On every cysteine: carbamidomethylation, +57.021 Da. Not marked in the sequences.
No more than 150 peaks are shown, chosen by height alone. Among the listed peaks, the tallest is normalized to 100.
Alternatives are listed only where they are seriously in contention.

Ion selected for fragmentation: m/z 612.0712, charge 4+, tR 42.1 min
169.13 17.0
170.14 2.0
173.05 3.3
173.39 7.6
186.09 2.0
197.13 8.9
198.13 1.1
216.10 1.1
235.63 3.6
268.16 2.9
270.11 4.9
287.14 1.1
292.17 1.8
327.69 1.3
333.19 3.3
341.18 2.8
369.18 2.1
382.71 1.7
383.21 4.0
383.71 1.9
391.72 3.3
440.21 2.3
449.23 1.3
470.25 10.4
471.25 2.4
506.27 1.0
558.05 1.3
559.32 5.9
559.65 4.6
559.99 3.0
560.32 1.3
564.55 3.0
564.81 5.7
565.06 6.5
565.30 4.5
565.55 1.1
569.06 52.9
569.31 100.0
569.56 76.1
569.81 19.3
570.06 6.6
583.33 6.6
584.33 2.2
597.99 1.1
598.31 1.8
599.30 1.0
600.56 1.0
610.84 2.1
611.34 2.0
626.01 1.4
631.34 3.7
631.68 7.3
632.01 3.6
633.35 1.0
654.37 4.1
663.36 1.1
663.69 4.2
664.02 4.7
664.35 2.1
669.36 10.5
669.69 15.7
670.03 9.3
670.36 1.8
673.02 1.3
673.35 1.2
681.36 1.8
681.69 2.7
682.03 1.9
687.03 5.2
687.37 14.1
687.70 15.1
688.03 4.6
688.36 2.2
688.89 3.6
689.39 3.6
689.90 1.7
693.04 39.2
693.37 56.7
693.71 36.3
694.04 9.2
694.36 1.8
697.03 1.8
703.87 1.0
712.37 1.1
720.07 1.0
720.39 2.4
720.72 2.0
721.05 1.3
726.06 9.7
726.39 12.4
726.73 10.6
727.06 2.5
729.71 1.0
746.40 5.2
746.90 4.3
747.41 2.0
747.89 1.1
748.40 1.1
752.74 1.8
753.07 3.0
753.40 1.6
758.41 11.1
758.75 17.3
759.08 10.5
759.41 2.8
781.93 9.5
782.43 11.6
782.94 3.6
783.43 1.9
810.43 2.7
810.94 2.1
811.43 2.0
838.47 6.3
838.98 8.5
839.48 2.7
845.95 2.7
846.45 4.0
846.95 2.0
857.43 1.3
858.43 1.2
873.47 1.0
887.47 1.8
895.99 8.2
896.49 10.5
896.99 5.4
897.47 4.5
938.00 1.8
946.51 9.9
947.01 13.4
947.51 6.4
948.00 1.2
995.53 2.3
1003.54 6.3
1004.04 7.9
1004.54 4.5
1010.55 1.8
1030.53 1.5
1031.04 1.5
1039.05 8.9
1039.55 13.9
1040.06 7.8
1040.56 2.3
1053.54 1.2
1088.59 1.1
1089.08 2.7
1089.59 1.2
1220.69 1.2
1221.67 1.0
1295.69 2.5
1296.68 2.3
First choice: GDPVANTDLWRPLLDQALHTGR
Estimated probability: 0.99
Chemical formula: C107H169N33O33
Share of listed intensity explained: 79%
Bond coverage: 17 of 21
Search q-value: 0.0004
From protein: ribonuclease H (rnhA, A0A0D8FYI5)
Taxon: Ferrimicrobium acidiphilum
Observed mass: 2444.256 Da
Order not fixed by the main ion series: G1-D2, P12-L13, T20-R22
Matched peaks: 333.19 (y3), 470.25 (y4), 235.63 (y4++), 583.33 (y5), 292.17 (y5++), 654.37 (y6), 327.69 (y6++), 782.43 (y7), 391.72 (y7++), 897.47 (y8), 449.23 (y8++), 1010.55 (y9), 1220.69 (y11), 688.89 (y12++), 781.93 (y13++), 838.47 (y14++), 559.32 (y14+++), 895.99 (y15++), 946.51 (y16++), 631.34 (y16+++), 1003.54 (y17++), 669.36 (y17+++), 1039.05 (y18++), 693.04 (y18+++), 1088.59 (y19++), 726.06 (y19+++), 758.41 (y20+++), 569.06 (y20++++), 173.05 (b2), 270.11 (b3), 369.18 (b4), 440.21 (b5), 382.71 (y7-H2O++), 383.21 (y7-NH3++), 887.47 (y15-NH3++), 938.00 (y16-NH3++), 1030.53 (y18-NH3++), 341.18 (a4), 268.16 (internal-PVA), 287.14 (internal-ANT), 383.71 (y7-NH3++ M+1), 471.25 (y4 M+1), 559.65 (y14+++ M+1), 559.99 (y14+++ M+2), 560.32 (y14+++ M+3), 569.31 (y20++++ M+1), 569.56 (y20++++ M+2), 569.81 (y20++++ M+3), 584.33 (y5 M+1), 631.68 (y16+++ M+1), 632.01 (y16+++ M+2), 669.69 (y17+++ M+1), 670.03 (y17+++ M+2), 670.36 (y17+++ M+3), 689.39 (y12++ M+1), 689.90 (y12++ M+2), 693.37 (y18+++ M+1), 693.71 (y18+++ M+2), 694.04 (y18+++ M+3), 726.39 (y19+++ M+1), 726.73 (y19+++ M+2), 727.06 (y19+++ M+3), 758.75 (y20+++ M+1), 759.08 (y20+++ M+2), 759.41 (y20+++ M+3), 783.43 (y7 M+1), 838.98 (y14++ M+1), 839.48 (y14++ M+2), 896.49 (y15++ M+1), 896.99 (y15++ M+2), 947.01 (y16++ M+1), 947.51 (y16++ M+2), 1004.04 (y17++ M+1), 1004.54 (y17++ M+2), 1031.04 (y18-NH3++ M+1), 1039.55 (y18++ M+1), 1040.06 (y18++ M+2), 1040.56 (y18++ M+3), 1089.08 (y19++ M+1), 1089.59 (y19++ M+2)

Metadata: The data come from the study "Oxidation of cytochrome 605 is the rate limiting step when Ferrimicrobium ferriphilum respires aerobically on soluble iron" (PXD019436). The biological material was derived from Ferrimicrobium acidiphilum DSM 19497. Sample conditions: run type: fraction series; strain: DSM 19497; material: cells; fraction: basic reverse phase fraction 03. Digestion: trypsin. The fragmentation method was HCD, and the measurements were made on Orbitrap Fusion.